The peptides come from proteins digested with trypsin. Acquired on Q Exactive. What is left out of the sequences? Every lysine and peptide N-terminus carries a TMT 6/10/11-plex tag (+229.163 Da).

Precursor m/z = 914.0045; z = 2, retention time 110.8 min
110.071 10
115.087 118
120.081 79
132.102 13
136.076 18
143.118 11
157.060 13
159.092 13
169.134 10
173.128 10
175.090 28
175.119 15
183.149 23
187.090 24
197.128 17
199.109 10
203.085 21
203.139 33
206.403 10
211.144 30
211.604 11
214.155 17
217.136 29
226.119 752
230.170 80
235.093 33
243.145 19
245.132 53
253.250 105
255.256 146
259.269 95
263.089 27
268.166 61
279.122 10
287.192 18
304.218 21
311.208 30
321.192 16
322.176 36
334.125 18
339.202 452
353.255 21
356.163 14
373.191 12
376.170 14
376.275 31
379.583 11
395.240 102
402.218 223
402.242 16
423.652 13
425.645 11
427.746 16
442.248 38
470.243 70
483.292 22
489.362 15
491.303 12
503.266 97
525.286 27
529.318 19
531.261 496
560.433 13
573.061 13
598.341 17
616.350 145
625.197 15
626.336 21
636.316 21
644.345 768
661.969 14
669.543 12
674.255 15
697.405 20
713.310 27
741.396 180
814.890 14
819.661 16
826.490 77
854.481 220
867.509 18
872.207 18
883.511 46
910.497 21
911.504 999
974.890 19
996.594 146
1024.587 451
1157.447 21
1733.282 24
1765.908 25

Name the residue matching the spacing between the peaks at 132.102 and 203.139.
Taking the difference yields 71.037, in agreement with alanine (A), residue mass 71.037.

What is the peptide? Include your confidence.
GDELPLGIPQLMMAL
Confidence: very strong

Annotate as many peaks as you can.
132.10 y1; 203.14 y2; 287.19 b1; 402.22 b2; 531.26 b3; 644.35 b4; 741.40 b5; 854.48 b6; 911.50 b7; 1024.59 b8; 626.34 b4-H2O; 503.27 a3; 616.35 a4; 826.49 a6; 883.51 a7; 996.59 a8; 175.09 MA-CO internal; 183.15 LP-CO internal; 203.09 MA internal; 211.14 LP internal; 217.14 LM-CO internal; 226.12 PQ internal; 235.09 MM-CO internal; 245.13 LM internal; 263.09 MM internal; 268.17 PLG internal; 334.13 MMA internal; 339.20 IPQ internal; 373.19 QLM internal; 376.17 LMM internal; 470.24 PQLM internal; 230.17 intact tag

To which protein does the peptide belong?
Oil body-associated protein 1A (KIW84_052913, A0A9D4WRN6, Pisum sativum), residues 152 to 166.

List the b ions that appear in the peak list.
b1, b2, b3, b4, b5, b6, b7 and b8.

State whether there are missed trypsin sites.
Count: 0.